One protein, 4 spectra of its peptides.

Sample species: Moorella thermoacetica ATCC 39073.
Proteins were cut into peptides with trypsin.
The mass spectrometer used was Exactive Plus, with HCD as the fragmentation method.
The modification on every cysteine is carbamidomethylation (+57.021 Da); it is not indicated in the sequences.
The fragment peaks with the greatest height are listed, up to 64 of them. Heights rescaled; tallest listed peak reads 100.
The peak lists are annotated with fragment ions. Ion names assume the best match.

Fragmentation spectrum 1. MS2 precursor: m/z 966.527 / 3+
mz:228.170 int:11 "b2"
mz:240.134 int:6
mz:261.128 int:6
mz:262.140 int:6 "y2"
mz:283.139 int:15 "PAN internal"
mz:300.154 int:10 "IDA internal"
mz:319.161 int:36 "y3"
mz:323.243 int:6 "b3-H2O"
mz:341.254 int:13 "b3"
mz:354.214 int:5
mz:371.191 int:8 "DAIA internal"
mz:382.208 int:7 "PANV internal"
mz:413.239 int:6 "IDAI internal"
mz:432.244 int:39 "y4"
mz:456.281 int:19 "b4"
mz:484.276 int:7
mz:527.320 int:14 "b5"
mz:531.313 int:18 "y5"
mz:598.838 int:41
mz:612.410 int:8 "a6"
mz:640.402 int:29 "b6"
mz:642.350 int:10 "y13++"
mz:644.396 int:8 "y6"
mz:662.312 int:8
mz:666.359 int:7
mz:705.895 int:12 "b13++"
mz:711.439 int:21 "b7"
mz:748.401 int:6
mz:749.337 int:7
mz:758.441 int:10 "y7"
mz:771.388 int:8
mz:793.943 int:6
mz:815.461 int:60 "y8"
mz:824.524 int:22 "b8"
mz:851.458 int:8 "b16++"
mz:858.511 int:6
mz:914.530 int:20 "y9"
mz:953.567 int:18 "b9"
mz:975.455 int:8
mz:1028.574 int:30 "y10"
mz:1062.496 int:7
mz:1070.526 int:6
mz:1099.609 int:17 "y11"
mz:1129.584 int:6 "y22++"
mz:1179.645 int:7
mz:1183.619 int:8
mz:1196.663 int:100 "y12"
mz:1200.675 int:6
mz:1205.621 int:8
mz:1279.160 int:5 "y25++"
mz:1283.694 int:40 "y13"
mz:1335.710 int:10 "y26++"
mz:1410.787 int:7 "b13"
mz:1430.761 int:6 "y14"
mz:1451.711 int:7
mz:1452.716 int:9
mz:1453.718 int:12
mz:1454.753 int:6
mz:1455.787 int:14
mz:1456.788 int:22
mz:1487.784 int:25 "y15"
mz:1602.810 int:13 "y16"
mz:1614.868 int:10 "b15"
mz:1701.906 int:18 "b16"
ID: KVIDAIALEKDVDGFSPANVGNLVIGDK (98%)

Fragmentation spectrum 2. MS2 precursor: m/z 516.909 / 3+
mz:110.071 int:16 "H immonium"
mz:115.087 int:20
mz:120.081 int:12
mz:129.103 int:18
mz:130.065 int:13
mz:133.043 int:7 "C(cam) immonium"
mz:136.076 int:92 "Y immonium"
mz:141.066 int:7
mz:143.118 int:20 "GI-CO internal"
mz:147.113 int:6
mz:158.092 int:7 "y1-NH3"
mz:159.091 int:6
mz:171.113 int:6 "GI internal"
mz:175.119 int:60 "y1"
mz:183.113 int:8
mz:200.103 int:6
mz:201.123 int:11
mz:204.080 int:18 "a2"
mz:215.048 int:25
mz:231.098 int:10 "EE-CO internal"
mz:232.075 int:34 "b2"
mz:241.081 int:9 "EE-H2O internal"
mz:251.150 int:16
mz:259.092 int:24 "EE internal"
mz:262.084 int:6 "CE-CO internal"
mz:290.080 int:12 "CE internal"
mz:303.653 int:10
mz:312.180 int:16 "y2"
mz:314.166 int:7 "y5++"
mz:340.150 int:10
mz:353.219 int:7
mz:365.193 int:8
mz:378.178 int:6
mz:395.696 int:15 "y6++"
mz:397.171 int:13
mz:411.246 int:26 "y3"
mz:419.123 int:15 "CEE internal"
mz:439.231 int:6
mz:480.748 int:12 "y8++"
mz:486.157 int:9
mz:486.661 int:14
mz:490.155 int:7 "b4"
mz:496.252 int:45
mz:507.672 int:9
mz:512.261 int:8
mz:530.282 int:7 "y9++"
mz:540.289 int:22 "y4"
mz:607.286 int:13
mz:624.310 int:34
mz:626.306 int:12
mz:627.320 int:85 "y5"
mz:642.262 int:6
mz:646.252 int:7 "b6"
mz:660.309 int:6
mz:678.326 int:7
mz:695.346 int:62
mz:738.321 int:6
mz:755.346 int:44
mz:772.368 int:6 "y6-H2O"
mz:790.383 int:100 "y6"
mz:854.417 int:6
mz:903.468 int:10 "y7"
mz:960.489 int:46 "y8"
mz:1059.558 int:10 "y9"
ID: ACEEVGIYSEVHR (99%)
Likely co-fragmented peptide: IHNFNEVAQGYTR [z=3] - b2 = 251.150, b3 = 365.193, y3 = 439.231, y4 = 496.252, b4 = 512.261, y5 = 624.310, b5 = 626.306, y6 = 695.346, b6 = 755.346, b7 = 854.417

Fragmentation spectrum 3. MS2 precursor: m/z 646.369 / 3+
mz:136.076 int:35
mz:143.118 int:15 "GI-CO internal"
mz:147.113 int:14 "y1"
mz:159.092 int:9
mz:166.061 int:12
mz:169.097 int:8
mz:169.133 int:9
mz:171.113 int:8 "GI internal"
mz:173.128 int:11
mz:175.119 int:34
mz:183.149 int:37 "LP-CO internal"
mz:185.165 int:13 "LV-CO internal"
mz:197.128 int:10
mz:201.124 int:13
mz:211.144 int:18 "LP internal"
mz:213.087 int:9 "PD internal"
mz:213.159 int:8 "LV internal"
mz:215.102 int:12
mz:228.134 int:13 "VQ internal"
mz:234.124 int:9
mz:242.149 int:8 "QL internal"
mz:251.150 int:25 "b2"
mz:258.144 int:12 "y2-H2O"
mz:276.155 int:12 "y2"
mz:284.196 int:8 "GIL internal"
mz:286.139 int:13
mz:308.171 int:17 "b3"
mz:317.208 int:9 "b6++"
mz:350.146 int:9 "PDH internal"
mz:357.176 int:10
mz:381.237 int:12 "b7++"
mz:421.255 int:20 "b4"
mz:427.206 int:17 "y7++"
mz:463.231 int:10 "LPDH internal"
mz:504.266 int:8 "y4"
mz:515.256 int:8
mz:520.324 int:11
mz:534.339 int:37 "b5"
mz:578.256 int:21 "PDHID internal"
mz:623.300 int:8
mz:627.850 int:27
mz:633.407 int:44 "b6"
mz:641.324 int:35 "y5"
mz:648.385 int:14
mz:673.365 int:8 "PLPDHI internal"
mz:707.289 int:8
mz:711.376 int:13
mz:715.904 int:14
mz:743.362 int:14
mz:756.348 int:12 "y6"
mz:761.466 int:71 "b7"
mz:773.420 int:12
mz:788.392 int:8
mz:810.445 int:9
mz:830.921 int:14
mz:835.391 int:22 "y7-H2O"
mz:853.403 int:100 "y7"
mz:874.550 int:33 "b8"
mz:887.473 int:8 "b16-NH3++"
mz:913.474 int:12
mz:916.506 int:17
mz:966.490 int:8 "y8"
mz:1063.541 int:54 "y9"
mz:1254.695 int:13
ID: IHGILVQLPLPDHIDEK (99%)

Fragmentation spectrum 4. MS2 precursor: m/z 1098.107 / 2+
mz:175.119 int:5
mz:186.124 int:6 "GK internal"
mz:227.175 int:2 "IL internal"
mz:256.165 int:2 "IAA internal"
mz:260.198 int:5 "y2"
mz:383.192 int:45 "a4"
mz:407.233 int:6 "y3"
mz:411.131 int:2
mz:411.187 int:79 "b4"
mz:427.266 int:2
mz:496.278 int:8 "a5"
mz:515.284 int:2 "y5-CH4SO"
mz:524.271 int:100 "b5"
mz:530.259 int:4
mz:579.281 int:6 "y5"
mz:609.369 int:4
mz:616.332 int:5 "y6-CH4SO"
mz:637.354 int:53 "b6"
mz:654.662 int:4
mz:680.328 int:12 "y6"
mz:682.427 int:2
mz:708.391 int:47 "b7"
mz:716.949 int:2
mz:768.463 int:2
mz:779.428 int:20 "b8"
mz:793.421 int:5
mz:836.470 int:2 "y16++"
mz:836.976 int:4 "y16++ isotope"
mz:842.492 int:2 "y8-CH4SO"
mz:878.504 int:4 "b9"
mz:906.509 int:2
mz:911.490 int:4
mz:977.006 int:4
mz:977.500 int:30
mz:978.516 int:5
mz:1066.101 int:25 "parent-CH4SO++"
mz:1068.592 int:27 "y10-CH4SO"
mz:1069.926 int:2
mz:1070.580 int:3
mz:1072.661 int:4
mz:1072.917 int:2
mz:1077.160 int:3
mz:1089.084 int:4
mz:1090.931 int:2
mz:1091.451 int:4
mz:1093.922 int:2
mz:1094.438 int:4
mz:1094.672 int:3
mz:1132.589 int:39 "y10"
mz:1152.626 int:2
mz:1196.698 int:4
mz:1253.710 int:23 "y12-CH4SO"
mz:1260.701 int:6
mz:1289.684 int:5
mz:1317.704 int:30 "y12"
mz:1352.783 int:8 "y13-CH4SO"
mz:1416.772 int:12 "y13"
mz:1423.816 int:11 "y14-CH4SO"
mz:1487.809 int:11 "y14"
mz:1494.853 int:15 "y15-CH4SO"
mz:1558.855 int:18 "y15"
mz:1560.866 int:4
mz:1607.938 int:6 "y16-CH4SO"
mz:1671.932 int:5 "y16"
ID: [-17.0265]-QADILIAAVGKPELITGDM[+15.9949]IK (99%)

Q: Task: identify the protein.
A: Bifunctional protein FolD (folD, Q2RIB4).

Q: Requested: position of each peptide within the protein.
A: ACEEVGIYSEVHR (56-68), IHGILVQLPLPDHIDEK (91-107), KVIDAIALEKDVDGFSPANVGNLVIGDK (108-135), QADILIAAVGKPELITGDMIK (201-221).

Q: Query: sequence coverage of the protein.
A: A total of 79 of 280 residues (28%).